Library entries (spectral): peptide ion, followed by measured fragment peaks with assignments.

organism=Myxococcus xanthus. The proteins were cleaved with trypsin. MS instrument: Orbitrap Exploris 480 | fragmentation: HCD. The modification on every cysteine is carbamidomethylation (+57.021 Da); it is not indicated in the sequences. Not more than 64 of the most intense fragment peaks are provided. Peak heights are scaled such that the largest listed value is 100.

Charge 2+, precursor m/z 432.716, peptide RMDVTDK
256.130 , 29
262.140 , 22 = y2
286.152 , 28
299.175 , 11
324.168 , 11
326.178 , 9
327.166 , 36
327.687 , 9
331.197 , 10
343.214 , 16
359.863 , 8
360.201 , 16
360.530 , 10
361.183 , 22
362.024 , 8
363.187 , 9 = y3
365.864 , 8
366.679 , 10
375.692 , 15
385.170 , 9 = b3-H2O
396.711 , 10
403.176 , 44 = b3
407.218 , 8
423.721 , 23
424.213 , 20
424.651 , 9
438.237 , 11
442.240 , 14
446.277 , 16
456.209 , 28
460.249 , 13
482.270 , 12
490.769 , 35
491.270 , 59
499.768 , 10
502.247 , 22 = b4
517.314 , 19
531.281 , 16
539.300 , 14
539.799 , 24
553.258 , 9
559.271 , 7 = y5-H2O
569.267 , 8
585.286 , 11 = b5-H2O
597.331 , 12
602.315 , 17
603.296 , 18 = b5
604.292 , 9
621.263 , 34
622.299 , 59
624.297 , 21
635.318 , 35
636.319 , 100
655.362 , 8
673.353 , 13
695.334 , 8
718.321 , 56 = b6
733.342 , 12
734.381 , 12
735.386 , 52
750.357 , 22
760.319 , 8
774.402 , 31
812.433 , 9
Reliability: 0.95

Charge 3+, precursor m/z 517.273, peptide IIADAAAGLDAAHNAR
256.130 , 19
258.110 , 49 = int(ADA)
322.247 , 37
326.171 , 14
328.148 , 22
329.145 , 34 = int(ADAA)
349.150 , 20
355.197 , 17
415.213 , 17
446.260 , 14
451.225 , 14
452.743 , 39
462.734 , 15 = y9++
466.747 , 77
468.279 , 15
497.257 , 15 = y4
498.250 , 30 = y10++
500.258 , 17
507.780 , 26
508.273 , 50
525.302 , 15
533.774 , 15 = y11++
564.084 , 17
568.292 , 16 = y5
569.294 , 23 = y12++
570.274 , 17
571.273 , 28
588.847 , 20
607.324 , 55
632.343 , 14
637.317 , 21
639.331 , 36 = y6
646.345 , 25
660.378 , 14
662.323 , 30 = y14++
662.834 , 20
684.359 , 26
685.344 , 21
688.372 , 23
689.365 , 17
703.333 , 24
705.392 , 23
706.392 , 50
708.755 , 25
719.369 , 37
737.356 , 16
751.776 , 15
754.360 , 47 = y7
757.383 , 35
805.428 , 20
807.419 , 39
815.443 , 24
816.432 , 32
817.424 , 28
818.409 , 16
830.400 , 14
835.434 , 60
847.436 , 23
867.444 , 26 = y8
868.434 , 15
869.434 , 31
904.475 , 100
924.468 , 66 = y9
995.503 , 51 = y10
Reliability: 0.99